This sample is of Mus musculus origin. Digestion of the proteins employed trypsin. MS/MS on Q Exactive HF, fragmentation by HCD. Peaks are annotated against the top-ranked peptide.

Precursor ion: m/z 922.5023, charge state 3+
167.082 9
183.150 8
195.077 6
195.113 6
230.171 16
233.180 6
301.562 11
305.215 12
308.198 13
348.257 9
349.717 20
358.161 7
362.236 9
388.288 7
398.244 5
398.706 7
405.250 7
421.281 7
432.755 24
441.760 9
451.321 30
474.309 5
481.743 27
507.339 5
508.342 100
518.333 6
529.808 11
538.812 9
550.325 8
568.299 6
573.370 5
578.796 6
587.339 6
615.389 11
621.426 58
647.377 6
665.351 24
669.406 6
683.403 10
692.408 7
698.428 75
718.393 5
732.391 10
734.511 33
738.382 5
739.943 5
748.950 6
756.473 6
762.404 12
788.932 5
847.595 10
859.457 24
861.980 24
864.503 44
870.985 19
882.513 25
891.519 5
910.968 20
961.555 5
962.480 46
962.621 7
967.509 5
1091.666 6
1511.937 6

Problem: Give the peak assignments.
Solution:
* 451.321 = y1+ +K[TMTpro]
* 508.342 = y2+ +G
* 621.426 = y3+ +L
* 734.511 = y4+ +I
* 847.595 = y5+ +I
* 962.621 = y6+ +D
* 1091.666 = y7+ +E
* 1511.937 = y11+
* 756.473 = y11++
* 362.236 = b1+ +[TMTpro]-G
* 615.389 = b3+ +PR
* 308.198 = b3++
* 398.706 = b4++ +T[Phospho]
* 698.428 = b4-H3PO4+
* 349.717 = b4-H3PO4++
* 398.244 = b5-H3PO4++
* 962.480 = b6-H3PO4+
* 481.743 = b6-H3PO4++
* 578.796 = b8-H3PO4++
* 732.391 = b11-H3PO4++
* 788.932 = b12-H3PO4++
* 910.968 = b14-H3PO4++
* 967.509 = b15-H3PO4++
* 195.113 = internal PP
* 358.161 = internal LED
* 405.250 = internal PPPI
* 421.281 = internal PPIL
* 518.333 = internal PPPIL
* 550.325 = internal PPILE
* 568.299 = internal PILED
* 647.377 = internal PPPILE
* 665.351 = internal PPILED
* 305.215 = whole tag

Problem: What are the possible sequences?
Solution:
* [TMTpro]-GPRT[Phospho]PS[Phospho]PPPPILEDIILGK[TMTpro]	0.99

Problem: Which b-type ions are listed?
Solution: b1, b3 and b4.

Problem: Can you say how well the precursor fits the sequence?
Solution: Against the calculated m/z of 922.5015, the error is +0.9 ppm.

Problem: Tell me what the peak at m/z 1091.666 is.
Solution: The signal at m/z 1091.666 is annotated y7+: the last 7 residues (EDIILGK), charge 1+.

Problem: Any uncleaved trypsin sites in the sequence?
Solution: 1, C-terminal to R3.